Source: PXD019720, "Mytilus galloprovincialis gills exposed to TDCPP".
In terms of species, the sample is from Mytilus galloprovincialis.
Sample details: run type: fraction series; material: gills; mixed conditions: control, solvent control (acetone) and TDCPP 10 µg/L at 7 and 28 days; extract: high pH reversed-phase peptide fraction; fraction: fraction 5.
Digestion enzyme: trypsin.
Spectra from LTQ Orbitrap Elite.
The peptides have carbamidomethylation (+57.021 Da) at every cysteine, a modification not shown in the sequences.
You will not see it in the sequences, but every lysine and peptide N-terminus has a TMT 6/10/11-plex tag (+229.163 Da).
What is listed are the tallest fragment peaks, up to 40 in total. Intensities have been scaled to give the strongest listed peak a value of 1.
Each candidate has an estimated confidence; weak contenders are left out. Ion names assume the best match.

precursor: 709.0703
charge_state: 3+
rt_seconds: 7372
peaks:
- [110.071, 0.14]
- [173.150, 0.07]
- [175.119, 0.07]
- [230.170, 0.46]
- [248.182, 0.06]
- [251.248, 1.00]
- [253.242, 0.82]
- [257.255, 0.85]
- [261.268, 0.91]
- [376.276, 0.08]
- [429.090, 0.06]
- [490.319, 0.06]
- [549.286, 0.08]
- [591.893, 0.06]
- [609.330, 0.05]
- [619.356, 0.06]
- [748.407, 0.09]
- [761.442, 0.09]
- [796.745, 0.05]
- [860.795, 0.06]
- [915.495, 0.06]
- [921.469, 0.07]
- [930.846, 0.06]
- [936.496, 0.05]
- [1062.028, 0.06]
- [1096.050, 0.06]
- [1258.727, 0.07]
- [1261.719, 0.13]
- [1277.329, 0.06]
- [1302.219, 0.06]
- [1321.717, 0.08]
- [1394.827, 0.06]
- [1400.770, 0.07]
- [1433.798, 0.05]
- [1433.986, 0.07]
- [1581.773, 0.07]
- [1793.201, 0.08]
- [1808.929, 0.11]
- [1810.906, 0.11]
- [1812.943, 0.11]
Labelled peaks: 376.276 y(1); 490.319 y(2); 619.356 y(3); 748.407 y(4); 549.286 b(3); 761.442 b(5); 921.469 b(6); 230.170 tag ion
Match: GDFVLCVKEENK (prob. 0.90)
Theoretical neutral mass: 2124.1858 Da; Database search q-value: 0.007; Measured neutral mass: 2124.189 Da; Order not fixed by the main ion series: G1-F3, V4-L5, V7-K8